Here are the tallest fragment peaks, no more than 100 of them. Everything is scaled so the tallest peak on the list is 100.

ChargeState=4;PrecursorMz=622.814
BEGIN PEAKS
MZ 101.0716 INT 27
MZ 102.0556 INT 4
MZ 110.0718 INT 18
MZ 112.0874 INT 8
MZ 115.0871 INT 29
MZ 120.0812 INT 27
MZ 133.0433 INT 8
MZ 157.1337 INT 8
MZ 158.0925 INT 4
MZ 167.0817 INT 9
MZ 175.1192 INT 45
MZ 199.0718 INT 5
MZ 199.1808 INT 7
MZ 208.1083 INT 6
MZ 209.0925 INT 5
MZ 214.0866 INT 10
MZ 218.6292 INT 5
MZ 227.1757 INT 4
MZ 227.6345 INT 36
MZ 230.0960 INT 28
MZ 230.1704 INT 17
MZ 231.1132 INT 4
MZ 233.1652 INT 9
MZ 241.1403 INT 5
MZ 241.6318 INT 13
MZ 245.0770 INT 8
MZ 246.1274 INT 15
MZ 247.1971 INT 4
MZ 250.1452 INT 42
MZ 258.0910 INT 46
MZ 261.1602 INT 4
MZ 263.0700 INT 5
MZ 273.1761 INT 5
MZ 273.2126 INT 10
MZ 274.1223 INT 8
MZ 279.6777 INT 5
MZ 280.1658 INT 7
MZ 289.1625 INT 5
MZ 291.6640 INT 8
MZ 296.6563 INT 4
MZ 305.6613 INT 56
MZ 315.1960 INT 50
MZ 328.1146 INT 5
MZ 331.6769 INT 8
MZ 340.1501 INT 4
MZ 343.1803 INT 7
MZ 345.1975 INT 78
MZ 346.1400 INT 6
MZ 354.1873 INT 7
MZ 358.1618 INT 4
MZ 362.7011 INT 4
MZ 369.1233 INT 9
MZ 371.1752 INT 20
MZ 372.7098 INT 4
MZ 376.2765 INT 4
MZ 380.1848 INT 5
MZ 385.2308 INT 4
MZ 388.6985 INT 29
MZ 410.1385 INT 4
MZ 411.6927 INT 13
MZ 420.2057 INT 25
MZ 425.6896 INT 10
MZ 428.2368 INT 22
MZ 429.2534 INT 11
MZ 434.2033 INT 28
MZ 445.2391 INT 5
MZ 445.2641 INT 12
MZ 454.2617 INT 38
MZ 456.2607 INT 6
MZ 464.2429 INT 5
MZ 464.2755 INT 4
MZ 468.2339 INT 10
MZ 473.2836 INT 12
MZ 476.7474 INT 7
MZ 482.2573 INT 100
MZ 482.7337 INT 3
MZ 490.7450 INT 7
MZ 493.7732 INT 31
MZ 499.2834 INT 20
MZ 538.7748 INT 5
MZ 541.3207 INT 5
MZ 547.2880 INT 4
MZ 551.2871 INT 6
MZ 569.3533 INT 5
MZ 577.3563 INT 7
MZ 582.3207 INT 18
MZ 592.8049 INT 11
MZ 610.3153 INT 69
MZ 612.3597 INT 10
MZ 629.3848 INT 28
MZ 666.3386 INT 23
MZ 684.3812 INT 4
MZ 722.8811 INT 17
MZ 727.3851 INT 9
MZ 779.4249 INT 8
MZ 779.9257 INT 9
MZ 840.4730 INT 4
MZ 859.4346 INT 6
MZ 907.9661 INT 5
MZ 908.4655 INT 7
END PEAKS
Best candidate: [+229.1629]-DHQPC[+57.0215]IIFM[+15.9949]DEIDAIGGRR [0.99]
Elemental formula: C103[13C]4H171N30[15N]O33S2; Calculated monoisotopic mass: 2487.2202 Da; Share of listed intensity explained: 66%; Bonds covered: 15 of 18; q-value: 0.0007; Protein match: 26S proteasome regulatory subunit 10B (Psmc6, P62334); Taxon: Mus musculus
Annotation:
175.1192 → y1
445.2641 → y4
279.6777 → y5++
629.3848 → y6
315.1960 → y6++
372.7098 → y7++
429.2534 → y8++
493.7732 → y9++
551.2871 → y10++
345.1975 → b1
482.2573 → b2
241.6318 → b2++
610.3153 → b3
305.6613 → b3++
354.1873 → b4++
434.2033 → b5++
490.7450 → b6++
547.2880 → b7++
158.0925 → y1-NH3
428.2368 → y4-NH3
541.3207 → y5-NH3
612.3597 → y6-NH3
727.3851 → y7-NH3
840.4730 → y8-NH3
464.2429 → b2-H2O
296.6563 → b3-H2O++
425.6896 → b5-NH3++
538.7748 → b7-NH3++
454.2617 → a2
582.3207 → a3
199.1808 → internal II-CO
227.1757 → internal II
230.0960 → internal PC[+57.0215]-CO
233.1652 → internal IF-CO
245.0770 → internal DE
246.1274 → internal C[+57.0215]I-CO
258.0910 → internal PC[+57.0215]
261.1602 → internal IF
263.0700 → internal M[+15.9949]D
274.1223 → internal C[+57.0215]I
340.1501 → internal DEI-H2O
358.1618 → internal DEI
371.1752 → internal PC[+57.0215]I
410.1385 → internal FM[+15.9949]D
101.0716 → imm Q
102.0556 → imm E
110.0718 → imm H
112.0874 → imm R-NH3
120.0812 → imm F
133.0433 → imm C(cam)
230.1704 → whole tag

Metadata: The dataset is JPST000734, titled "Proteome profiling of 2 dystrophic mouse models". Sampled organism(s): Mus musculus. Experimental condition: strain: C57BL/6 background; material: tibialis anterior muscle; health: mixed: healthy and Duchenne muscular dystrophy models; time: 16 weeks of age; multiplexed genotypes: wild type, mdx, mdx52 (3 mice each); fraction: IEF fraction 63. Proteins were digested with trypsin. Acquisition details: instrument Q Exactive, fragmentation HCD.